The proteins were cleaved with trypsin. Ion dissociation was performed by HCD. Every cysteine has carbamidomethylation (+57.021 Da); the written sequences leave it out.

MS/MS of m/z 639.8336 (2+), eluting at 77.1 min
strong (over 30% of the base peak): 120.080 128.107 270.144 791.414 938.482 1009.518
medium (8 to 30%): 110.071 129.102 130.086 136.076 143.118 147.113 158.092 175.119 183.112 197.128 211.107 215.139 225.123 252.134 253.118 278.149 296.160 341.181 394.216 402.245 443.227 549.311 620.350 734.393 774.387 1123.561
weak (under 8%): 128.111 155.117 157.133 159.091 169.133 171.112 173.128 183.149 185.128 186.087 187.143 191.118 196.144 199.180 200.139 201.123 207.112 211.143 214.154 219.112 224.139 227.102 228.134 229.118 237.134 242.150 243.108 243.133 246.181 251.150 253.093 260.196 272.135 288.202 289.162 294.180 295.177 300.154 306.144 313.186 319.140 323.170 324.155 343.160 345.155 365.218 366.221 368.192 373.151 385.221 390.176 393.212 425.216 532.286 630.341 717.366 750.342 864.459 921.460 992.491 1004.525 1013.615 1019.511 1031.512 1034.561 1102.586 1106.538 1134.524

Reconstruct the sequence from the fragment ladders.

Precursor m/z = 639.8336, charge = 2+, neutral mass = 1277.653 Da.

The y series is read from the C-terminus and starts from water plus a proton (19.018):
y1 175.119: +156.101 = R
y2 289.162: +114.043 = N
y3 402.245: +113.083 = L/I
y4 549.311: +147.066 = F
y5 620.350: +71.039 = A
y6 734.393: +114.043 = N
y7 791.414: +57.021 = G
y8 938.482: +147.068 = F
y9 1009.518: +71.036 = A
y10 1123.561: +114.043 = N
From the final y ion to the full peptide (MH+): 155.10 = L/I with the terminal +42.01

b series | from N-terminus | start H+ (1.007):
b ion 270.144: +269.137 = a gap that this step does not resolve
b ion 341.181: +71.037 = A

Peptide match [Acetyl]-LNAFGNAFLNR; calc. mass 1277.652 Da. The ladders do not distinguish L from I.

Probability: 0.99
Labelled peaks: y1 175.119, y2 289.162, y3 402.245, y4 549.311, y5 620.350, y6 734.393, y7 791.414, y8 938.482, y9 1009.518, y10 1123.561, b2 270.144, b3 341.181, y1-NH3 158.092, y2-NH3 272.135, y3-NH3 385.221, y4-NH3 532.286, y6-NH3 717.366, y7-NH3 774.387, y8-NH3 921.460, y9-NH3 992.491, y10-NH3 1106.538, b2-H2O 252.134, b2-NH3 253.118, b3-H2O 323.170, b3-NH3 324.155, a1 128.107, a2 242.150, a3 313.186, NA internal 186.087, AF-CO internal 191.118, LN-CO internal 200.139, AF internal 219.112, LN internal 228.134, GNA internal 243.108, FGN internal 319.140, NAFG internal 390.176, imm. F 120.080